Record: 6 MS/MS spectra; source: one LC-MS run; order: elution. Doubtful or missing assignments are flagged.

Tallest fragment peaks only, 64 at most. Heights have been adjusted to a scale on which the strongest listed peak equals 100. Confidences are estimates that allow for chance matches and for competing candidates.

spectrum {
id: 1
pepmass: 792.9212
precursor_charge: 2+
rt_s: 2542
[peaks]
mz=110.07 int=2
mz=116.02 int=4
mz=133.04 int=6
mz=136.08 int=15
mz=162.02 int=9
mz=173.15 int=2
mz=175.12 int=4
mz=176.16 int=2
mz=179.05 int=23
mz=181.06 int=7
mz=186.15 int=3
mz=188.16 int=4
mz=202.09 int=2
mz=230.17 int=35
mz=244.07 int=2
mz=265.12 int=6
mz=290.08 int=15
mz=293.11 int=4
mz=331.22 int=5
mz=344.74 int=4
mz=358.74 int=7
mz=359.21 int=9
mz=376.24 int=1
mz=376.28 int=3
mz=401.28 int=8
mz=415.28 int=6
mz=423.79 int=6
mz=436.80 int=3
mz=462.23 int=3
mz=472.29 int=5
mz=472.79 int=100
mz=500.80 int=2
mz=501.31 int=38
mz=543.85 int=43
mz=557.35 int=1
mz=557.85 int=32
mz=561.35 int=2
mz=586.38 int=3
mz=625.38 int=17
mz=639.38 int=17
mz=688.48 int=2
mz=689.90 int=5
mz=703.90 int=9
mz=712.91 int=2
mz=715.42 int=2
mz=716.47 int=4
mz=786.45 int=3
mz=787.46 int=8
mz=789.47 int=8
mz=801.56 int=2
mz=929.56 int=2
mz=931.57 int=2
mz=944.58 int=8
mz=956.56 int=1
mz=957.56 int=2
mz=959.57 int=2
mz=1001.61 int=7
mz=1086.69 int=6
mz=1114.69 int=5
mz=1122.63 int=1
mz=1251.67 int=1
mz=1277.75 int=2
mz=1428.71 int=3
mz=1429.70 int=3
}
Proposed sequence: (+229.16)-EK(+229.16)LDGLYEC(+57.02) (99%)
Calculated monoisotopic mass: 1583.8271 Da
Protein: Succinate dehydrogenase [ubiquinone] iron-sulfur subunit, mitochondrial (Sdhb, Q9CQA3)
Protein positions: 180-188
Order taken from the database: L3-D4
Ion assignments: y1 179.05, b1 359.21, b2 716.47, b4 944.58, b4++ 472.79, b5 1001.61, b5++ 501.31, b6 1114.69, b6++ 557.85, b7 1277.75, b7++ 639.38, b8++ 703.90, y2-H2O 290.08, a1 331.22, a2 688.48, a3 801.56, a6 1086.69, YE-CO internal 265.12, YE internal 293.11, K(+229.16)LD internal 586.38, imm. C(cam) 133.04, imm. Y 136.08, whole tag 230.17

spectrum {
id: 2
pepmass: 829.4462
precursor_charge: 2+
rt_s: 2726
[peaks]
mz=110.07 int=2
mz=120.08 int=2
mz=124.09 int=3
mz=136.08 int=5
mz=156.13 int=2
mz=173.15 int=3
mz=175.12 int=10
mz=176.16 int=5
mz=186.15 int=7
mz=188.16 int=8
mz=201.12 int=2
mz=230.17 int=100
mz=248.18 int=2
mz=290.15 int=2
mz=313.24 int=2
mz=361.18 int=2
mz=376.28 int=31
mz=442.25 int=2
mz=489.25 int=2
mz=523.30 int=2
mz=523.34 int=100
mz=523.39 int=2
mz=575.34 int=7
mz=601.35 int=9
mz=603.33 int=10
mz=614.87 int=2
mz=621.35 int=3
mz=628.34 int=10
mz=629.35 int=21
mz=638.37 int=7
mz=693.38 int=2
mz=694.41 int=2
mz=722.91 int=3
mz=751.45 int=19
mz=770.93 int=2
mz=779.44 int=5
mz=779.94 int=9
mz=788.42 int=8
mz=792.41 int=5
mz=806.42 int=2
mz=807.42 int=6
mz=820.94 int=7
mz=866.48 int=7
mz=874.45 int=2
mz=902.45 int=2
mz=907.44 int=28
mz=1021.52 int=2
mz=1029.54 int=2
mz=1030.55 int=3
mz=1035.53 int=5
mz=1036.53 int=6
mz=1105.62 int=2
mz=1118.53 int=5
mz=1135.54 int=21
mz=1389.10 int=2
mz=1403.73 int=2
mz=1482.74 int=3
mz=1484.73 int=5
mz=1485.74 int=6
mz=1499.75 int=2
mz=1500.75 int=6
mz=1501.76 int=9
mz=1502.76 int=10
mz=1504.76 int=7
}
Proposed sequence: (+229.16)-NGK(+100.02)YDLDFK(+229.16) (90%)
Calculated monoisotopic mass: 1656.8765 Da
Protein: Beta-enolase (Eno3, P21550)
Protein positions: 254-262
Order taken from the database: N1-K3
Ion assignments: y1 376.28, y2 523.34, y3 638.37, y4 751.45, y5 866.48, y6 1029.54, b3 629.35, b4 792.41, b5 907.44, b7 1135.54, y3-NH3 621.35, b7-NH3 1118.53, a3 601.35, p-NH3++ 820.94, imm. F 120.08, imm. Y 136.08, whole tag 230.17, y6 iso1 1030.55

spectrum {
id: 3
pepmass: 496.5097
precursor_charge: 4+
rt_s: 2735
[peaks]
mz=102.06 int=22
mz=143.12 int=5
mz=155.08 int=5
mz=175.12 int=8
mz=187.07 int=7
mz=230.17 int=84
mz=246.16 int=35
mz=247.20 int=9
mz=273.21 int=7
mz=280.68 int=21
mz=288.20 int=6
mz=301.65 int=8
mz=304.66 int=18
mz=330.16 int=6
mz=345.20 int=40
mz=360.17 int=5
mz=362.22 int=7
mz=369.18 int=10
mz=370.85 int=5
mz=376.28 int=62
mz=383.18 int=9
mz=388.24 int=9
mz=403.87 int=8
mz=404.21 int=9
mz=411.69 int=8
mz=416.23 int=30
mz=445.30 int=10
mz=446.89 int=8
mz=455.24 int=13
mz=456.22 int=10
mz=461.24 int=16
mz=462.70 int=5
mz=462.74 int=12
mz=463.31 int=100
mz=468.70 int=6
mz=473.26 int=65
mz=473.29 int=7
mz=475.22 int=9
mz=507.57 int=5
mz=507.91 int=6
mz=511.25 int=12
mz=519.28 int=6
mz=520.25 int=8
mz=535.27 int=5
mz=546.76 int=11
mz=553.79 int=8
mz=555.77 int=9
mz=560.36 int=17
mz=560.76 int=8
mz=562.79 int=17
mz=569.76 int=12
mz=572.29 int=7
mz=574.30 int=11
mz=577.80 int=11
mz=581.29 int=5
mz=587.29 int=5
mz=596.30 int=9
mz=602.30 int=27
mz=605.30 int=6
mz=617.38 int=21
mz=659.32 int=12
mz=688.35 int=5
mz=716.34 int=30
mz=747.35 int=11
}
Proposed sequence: (+229.16)-DAGEGGLSLAVEGPSK(+229.16) + a calcium ion in place of two protons (+37.947 Da) (site open) (90%)
Protein: Filamin-C (Flnc, Q8VHX6)
Protein positions: 1887-1902
Ion assignments: y1 376.28, y2 463.31, y3 560.36, y3++ 280.68, y4 617.38, y9++ 577.80, b1 345.20, b2 416.23, b3 473.26, b4 602.30, b5 659.32, b6 716.34, y2-H2O 445.30, b3-H2O 455.24, a2 388.24, a4 574.30, GP internal 155.08, GE internal 187.07, imm. E 102.06, whole tag 230.17

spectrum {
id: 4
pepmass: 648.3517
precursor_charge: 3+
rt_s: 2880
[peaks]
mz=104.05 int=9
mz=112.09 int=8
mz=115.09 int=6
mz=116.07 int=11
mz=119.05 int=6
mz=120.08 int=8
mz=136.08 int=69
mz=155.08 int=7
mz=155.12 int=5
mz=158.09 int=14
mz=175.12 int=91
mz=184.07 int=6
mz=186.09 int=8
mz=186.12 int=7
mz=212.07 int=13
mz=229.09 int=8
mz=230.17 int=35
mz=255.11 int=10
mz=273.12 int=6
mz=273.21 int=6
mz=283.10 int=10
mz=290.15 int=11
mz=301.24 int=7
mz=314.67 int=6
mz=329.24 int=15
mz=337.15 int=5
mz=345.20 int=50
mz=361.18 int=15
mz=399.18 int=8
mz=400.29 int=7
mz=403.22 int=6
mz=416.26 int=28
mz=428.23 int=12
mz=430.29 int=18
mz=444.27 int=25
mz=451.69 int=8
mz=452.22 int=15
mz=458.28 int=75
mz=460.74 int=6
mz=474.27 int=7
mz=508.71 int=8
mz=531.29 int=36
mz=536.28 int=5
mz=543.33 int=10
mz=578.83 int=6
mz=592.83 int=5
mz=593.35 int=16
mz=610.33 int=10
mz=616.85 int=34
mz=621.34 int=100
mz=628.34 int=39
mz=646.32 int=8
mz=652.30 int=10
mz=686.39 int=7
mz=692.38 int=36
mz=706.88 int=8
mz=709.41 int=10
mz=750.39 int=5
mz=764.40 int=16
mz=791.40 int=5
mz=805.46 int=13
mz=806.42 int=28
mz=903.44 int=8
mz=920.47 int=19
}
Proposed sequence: (+229.16)-VDVE(+14.02)RDNLIDDLQR (85%)
Calculated monoisotopic mass: 1942.0323 Da
Protein: Desmin (Des, P31001)
Protein positions: 175-188
Order taken from the database: R5-N7, L12-Q13
Ion assignments: y1 175.12, y3 416.26, y4 531.29, y5 646.32, y12++ 750.39, b1 329.24, b2 444.27, b3 543.33, b4 686.39, b7++ 536.28, b8++ 592.83, b10++ 706.88, b11++ 764.40, y1-NH3 158.09, y7-NH3++ 428.23, a1 301.24, imm. R-NH3 112.09, whole tag 230.17

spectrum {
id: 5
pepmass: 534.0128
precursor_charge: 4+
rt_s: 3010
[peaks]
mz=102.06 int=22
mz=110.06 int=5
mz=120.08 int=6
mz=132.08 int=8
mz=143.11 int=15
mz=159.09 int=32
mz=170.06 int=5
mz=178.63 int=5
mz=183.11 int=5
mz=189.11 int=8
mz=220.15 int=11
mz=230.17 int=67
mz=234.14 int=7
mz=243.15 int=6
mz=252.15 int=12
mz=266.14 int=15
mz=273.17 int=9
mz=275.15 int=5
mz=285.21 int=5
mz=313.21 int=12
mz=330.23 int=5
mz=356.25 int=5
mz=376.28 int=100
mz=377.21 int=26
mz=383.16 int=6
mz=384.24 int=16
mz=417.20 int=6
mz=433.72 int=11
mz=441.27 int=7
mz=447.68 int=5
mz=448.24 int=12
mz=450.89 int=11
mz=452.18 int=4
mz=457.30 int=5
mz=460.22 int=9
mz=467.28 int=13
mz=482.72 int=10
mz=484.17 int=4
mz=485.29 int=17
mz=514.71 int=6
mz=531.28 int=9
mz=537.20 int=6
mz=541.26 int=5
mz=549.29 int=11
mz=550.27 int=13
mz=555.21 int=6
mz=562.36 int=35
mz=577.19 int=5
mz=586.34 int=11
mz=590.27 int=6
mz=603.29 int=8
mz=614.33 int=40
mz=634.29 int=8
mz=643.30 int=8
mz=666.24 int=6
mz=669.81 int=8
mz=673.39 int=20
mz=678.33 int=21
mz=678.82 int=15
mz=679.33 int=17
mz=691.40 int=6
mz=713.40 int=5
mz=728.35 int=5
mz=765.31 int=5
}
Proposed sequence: (+229.16)-M(+15.99)ATEVAADALGEEWK(+229.16) with a calcium ion in place of two protons (+37.947 Da); the site is not settled (90%)
Protein: Small ribosomal subunit protein eS6 (Rps6, P62754)
Protein positions: 32-46
Ion assignments: y1 376.28, y2 562.36, y3 691.40, y7++ 550.27, y9++ 643.30, y10++ 678.82, y11++ 728.35, b1 377.21, b2 448.24, b3 549.29, b4 678.33, y2-NH3++ 273.17, y3-H2O 673.39, y7-H2O++ 541.26, y9-H2O++ 634.29, y10-H2O++ 669.81, b2-CH4SO 384.24, b3-CH4SO 485.29, b3-H2O 531.28, b4-CH4SO 614.33, b5-CH4SO 713.40, imm. E 102.06, imm. W 159.09, whole tag 230.17

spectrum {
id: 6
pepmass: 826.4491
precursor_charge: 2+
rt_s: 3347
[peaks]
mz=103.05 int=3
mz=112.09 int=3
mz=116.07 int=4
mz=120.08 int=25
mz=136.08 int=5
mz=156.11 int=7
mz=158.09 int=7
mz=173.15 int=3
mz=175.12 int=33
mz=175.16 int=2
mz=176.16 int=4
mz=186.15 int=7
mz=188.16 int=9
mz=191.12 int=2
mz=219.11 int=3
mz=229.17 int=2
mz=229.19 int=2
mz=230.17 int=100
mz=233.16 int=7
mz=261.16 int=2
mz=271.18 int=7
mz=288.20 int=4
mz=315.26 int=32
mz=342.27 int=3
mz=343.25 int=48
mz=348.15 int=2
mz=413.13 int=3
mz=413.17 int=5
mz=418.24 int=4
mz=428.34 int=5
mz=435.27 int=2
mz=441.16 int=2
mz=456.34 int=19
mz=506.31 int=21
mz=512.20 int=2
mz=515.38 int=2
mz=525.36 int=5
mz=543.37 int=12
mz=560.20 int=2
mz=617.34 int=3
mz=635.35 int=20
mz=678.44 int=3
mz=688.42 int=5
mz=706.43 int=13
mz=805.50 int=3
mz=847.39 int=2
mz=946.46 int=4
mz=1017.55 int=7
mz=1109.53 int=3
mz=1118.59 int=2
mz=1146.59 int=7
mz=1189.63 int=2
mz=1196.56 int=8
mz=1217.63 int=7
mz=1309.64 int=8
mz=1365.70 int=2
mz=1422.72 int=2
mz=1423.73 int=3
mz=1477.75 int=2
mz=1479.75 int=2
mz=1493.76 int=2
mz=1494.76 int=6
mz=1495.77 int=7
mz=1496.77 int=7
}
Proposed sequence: (+229.16)-LLSYVD(-18.01)DEAFIR (45%) or (+229.16)-LLSYVDD(-18.01)EAFIR (45%)
Ion assignments, taking the likeliest candidate: y1 175.12, y2 288.20, y3 435.27, y4 506.31, y5 635.35, y7 847.39, y8 946.46, y9 1109.53, y10 1196.56, y11 1309.64, b1 343.25, b2 456.34, b3 543.37, b4 706.43, b5 805.50, b7 1017.55, b8 1146.59, b9 1217.63, y1-NH3 158.09, y2-NH3 271.18, y3-NH3 418.24, y5-H2O 617.34, b3-H2O 525.36, b4-H2O 688.42, a1 315.26, a2 428.34, a3 515.38, a4 678.44, a8 1118.59, a9 1189.63, AF-CO internal 191.12, AF internal 219.11, FI-CO internal 233.16, FI internal 261.16, EAF internal 348.15, D(-18.01)DEA internal 413.13, VD(-18.01)DE internal 441.16, imm. R-NH3 112.09, imm. F 120.08, imm. Y 136.08, whole tag 230.17

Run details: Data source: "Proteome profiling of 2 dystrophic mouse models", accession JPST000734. Species sampled: Mus musculus. Sample details: strain: C57BL/6 background; material: tibialis anterior muscle; health: mixed: healthy and Duchenne muscular dystrophy models; time: 80 weeks of age; multiplexed genotypes: wild type, mdx, mdx52 (3 mice each); fraction: IEF fraction 21. The peptides come from proteins digested with trypsin. Spectra from Q Exactive, fragmentation method HCD.